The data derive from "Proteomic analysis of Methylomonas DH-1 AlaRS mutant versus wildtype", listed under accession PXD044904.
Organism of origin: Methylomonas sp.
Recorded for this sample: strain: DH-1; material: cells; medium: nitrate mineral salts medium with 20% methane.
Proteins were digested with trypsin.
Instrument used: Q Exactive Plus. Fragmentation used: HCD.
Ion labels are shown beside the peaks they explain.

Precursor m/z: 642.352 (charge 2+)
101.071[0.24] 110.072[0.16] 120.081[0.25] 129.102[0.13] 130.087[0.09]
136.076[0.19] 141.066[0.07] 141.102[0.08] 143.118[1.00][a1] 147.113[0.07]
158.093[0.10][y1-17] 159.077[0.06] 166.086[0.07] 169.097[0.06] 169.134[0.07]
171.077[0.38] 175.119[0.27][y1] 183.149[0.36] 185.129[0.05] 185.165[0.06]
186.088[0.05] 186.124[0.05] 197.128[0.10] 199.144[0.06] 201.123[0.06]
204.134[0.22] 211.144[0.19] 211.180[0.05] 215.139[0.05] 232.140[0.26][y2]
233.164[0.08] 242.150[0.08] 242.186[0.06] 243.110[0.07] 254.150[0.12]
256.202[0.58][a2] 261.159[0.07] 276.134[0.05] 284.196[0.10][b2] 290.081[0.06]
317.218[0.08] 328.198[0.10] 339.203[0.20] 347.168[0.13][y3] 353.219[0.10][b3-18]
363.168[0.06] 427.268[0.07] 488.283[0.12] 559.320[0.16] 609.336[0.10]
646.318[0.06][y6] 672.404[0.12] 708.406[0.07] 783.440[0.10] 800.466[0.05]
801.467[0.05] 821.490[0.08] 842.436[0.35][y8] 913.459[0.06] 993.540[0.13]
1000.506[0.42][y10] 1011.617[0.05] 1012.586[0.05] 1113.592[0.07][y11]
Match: [Carbamidomethyl]-LLSAPVLADDGR
Match confidence: 80%
Observed mass: 1282.689 Da